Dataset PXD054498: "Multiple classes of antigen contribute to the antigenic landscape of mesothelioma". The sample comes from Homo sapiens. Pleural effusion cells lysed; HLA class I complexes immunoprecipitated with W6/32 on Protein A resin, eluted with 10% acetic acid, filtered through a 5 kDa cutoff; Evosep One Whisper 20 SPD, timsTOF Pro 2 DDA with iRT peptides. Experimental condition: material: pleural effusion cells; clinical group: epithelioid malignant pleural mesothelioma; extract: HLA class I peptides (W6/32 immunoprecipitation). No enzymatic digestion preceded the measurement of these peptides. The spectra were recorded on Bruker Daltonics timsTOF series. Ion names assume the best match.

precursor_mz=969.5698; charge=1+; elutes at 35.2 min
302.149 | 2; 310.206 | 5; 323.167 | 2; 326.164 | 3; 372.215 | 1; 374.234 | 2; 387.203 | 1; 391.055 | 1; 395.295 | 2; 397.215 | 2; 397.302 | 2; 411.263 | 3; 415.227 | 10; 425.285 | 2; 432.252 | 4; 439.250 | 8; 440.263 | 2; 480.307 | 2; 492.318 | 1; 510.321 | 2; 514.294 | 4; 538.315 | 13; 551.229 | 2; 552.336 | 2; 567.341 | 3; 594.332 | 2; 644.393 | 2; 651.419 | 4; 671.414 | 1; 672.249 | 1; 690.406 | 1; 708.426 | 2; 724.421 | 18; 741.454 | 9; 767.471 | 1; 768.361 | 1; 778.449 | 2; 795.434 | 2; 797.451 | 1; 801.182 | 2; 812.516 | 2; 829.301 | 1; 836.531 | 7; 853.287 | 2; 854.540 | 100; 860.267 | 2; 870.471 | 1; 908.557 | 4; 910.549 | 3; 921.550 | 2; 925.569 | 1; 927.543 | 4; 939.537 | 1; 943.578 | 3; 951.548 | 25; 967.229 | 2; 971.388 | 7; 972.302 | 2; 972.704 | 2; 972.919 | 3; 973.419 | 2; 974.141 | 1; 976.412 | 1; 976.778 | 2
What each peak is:
y4: 432.252
y6: 644.393
y7: 741.454
y8: 854.540
b3: 326.164
b4: 439.250
b5: 538.315
b6: 651.419
b7: 708.426
b8: 795.434
y4-NH3: 415.227
y5-NH3: 514.294
y7-NH3: 724.421
y8-H2O: 836.531
b7-H2O: 690.406
a5: 510.321
precursor-H2O: 951.548
int PLV: 310.206
int PLVIG: 480.307
int PLVIGS: 567.341
Call: DLPLVIGSR (very strong, 99%)
Modifications: none; Elemental formula: C43H76N12O13; Mass error: -3.0 ppm; Bonds covered: 8 of 8; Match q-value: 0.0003; Protein: Thioredoxin-interacting protein (TXNIP, Q9H3M7); Location: 291-299; Stretches of unproven order: none